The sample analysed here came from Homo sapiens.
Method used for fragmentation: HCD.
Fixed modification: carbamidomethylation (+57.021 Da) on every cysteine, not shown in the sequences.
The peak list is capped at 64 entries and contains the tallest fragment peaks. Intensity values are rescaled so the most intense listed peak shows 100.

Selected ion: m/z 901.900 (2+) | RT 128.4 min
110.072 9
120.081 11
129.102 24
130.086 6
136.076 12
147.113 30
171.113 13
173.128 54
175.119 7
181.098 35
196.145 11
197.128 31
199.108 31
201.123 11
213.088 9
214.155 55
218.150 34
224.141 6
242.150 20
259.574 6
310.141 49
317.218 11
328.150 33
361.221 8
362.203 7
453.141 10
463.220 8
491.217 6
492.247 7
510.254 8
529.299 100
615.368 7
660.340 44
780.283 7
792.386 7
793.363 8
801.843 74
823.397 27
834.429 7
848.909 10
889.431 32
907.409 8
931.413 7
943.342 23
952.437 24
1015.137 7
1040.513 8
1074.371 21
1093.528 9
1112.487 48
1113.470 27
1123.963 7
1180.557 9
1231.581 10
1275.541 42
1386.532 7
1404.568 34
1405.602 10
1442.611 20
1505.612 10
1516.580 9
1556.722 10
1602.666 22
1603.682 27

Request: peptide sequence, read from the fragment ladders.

The precursor sits at m/z 901.900 with charge 2+, so the neutral mass is 1801.785 Da.

y series read C-terminus first; origin at water plus a proton (19.018):
y1 147.113: +128.095 = K
y2 218.150: +71.037 = A
y3 317.218: +99.068 = V
y5 529.299: +212.081 = a gap that may be D + P (this step gives no order)
y6 660.340: +131.041 = M
y7 823.397: +163.057 = Y
y8 952.437: +129.040 = E
y9 1112.487: +160.050 = C(+57.02)
y10 1275.541: +163.054 = Y
y11 1404.568: +129.027 = E
y12 1505.612: +101.044 = T
y13 1602.666: +97.054 = P
Gap from the last y ion to MH+: 200.13 = a gap that may be L/I + S, or T + V (this step gives no order)

Combined: [200.13]PTEYCEYM[212.081]VAK. These steps give only the mass of each gap.

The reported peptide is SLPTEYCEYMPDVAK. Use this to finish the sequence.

Gap 200.13 -> SL (200.116)
Gap 212.081 -> PD (212.080)
The peptide's calculated mass is 1801.790 Da.

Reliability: near certain, 99%
Marked peaks:
m/z 147.113: y1
m/z 218.150: y2
m/z 317.218: y3
m/z 529.299: y5
m/z 660.340: y6
m/z 823.397: y7
m/z 952.437: y8
m/z 1112.487: y9
m/z 1275.541: y10
m/z 1404.568: y11
m/z 1505.612: y12
m/z 1602.666: y13
m/z 801.843: y13(2+)
m/z 201.123: b2
m/z 129.102: y1-H2O
m/z 130.086: y1-NH3
m/z 510.254: b5-H2O
m/z 173.128: a2
m/z 171.113: internal VA
m/z 181.098: internal PT-H2O
m/z 199.108: internal PT
m/z 213.088: internal PD
m/z 310.141: internal PTE-H2O
m/z 328.150: internal PTE
m/z 453.141: internal EYC
m/z 491.217: internal PTEY
m/z 780.283: internal PTEYCE
m/z 136.076: Y immonium
m/z 1603.682: y13 isotope